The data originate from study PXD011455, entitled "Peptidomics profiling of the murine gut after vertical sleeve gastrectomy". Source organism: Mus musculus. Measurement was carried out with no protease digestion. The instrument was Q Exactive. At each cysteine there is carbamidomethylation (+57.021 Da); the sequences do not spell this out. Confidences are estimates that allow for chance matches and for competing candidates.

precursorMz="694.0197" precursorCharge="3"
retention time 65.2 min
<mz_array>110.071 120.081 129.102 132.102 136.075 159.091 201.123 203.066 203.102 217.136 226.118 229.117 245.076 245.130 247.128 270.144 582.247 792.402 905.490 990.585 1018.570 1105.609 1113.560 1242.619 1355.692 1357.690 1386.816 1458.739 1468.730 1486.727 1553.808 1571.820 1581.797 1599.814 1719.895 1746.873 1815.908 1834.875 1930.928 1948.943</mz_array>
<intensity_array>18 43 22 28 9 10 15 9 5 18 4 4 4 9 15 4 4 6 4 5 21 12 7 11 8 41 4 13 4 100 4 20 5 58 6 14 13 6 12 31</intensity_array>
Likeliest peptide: MIIYRDLISHDELFSDI
Confidence: 0.99
Modifications: none; Elemental formula: C94H146N22O29S; Calculated monoisotopic mass: 2079.0347 Da; Backbone bonds with an ion: 11 of 16; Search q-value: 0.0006; Source protein: Translationally-controlled tumor protein (Tpt1, P63028); Residues: 1-17; Taxon: Mus musculus; Measured neutral mass: 2079.037 Da; Stretches of unproven order: M1-I2, I3-D6, H10-D11
Assignments:
132.102 y1
247.128 y2
245.130 b2
792.402 b6
905.490 b7
1018.570 b8
1105.609 b9
1357.690 b11
1486.727 b12
1599.814 b13
1746.873 b14
1948.943 b16
229.117 y2-H2O
1468.730 b12-H2O
1581.797 b13-H2O
1815.908 b15-H2O
1930.928 b16-H2O
217.136 a2
1458.739 a12
1571.820 a13
201.123 int. IS
203.066 int. SD
245.076 int. DE
110.071 immonium H
120.081 immonium F
136.075 immonium Y